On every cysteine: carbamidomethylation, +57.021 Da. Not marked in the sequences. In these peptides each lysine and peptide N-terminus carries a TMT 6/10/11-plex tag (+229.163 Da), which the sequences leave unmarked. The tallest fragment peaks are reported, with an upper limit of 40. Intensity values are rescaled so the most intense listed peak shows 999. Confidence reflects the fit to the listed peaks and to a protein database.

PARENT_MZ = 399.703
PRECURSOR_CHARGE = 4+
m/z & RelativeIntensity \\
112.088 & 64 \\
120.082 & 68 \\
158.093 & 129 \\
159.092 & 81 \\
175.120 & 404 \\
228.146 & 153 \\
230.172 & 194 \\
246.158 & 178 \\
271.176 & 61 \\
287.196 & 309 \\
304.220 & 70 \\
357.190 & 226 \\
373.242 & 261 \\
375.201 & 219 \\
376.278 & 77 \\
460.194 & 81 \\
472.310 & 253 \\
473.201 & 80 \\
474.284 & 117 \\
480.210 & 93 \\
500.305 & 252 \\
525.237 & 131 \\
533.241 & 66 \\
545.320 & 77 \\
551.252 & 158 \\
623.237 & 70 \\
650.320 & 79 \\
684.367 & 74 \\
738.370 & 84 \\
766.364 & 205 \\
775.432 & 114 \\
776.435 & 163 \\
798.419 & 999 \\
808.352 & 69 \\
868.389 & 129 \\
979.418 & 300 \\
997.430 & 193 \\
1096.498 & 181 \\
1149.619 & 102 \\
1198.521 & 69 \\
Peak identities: y1+ +R at 175.120; y2+ +A at 246.158; y3+ +E at 375.201; y9+ at 997.430; y10+ +V at 1096.498; b1+ +G at 287.196; b3+ +NV at 500.305; b5+ +VE(+37.95) at 766.364; y1-NH3+ at 158.093; y2-H2O+ at 228.146; y3-H2O+ at 357.190; y4-NH3+ at 473.201; y9-H2O+ at 979.418; a2+ at 373.242; a3+ at 472.310; a5+ at 738.370; immonium R-NH3 at 112.088; cleaved tag at 230.172
Suggested sequence: GNVVELVAGDEAR + a calcium ion in place of two protons (+37.947 Da) (site open), 0.90
Species: Cupriavidus necator
Measured neutral mass: 1594.783 Da

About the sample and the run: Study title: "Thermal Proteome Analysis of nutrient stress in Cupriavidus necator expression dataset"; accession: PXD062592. Derived from Cupriavidus necator H16. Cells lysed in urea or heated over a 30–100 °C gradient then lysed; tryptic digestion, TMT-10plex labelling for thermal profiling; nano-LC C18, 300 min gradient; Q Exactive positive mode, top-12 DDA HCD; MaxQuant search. Recorded for this sample: strain: H16; material: cells. Enzyme: trypsin. Which instrument? Q Exactive. These are deconvoluted peaks, so an ion of higher charge, the precursor included, can appear at its 1+ m/z.